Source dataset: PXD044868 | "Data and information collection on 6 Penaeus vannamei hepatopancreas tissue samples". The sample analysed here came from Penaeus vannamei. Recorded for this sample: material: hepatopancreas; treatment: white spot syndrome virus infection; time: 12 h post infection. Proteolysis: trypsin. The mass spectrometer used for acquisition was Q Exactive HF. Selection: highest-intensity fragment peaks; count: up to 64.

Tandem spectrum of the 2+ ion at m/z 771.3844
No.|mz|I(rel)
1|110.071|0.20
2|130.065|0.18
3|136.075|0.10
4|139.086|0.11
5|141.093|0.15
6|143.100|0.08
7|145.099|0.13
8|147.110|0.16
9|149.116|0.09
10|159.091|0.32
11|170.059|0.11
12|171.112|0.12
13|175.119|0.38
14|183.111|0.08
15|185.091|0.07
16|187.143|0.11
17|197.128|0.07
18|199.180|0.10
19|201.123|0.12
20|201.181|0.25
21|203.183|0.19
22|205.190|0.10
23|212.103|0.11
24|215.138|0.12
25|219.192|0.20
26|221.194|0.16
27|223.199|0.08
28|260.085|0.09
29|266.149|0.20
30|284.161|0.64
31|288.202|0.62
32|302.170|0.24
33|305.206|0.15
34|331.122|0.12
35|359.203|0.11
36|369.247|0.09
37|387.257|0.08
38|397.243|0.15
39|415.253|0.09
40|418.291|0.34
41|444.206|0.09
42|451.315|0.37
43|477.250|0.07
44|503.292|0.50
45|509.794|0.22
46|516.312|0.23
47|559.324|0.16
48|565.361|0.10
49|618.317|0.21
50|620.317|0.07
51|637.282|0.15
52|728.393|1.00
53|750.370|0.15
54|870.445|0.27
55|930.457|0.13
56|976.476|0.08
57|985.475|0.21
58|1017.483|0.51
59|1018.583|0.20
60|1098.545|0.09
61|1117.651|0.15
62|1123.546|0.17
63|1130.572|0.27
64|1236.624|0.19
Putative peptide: IGSDALDVPWESPR (0.80)
Precursor neutral mass: 1540.754 Da
Explained peaks: 159.09 -> W immonium, 171.11 -> b2, 175.12 -> y1, 359.20 -> y3, 444.21 -> b5, 870.45 -> y7, 985.48 -> y8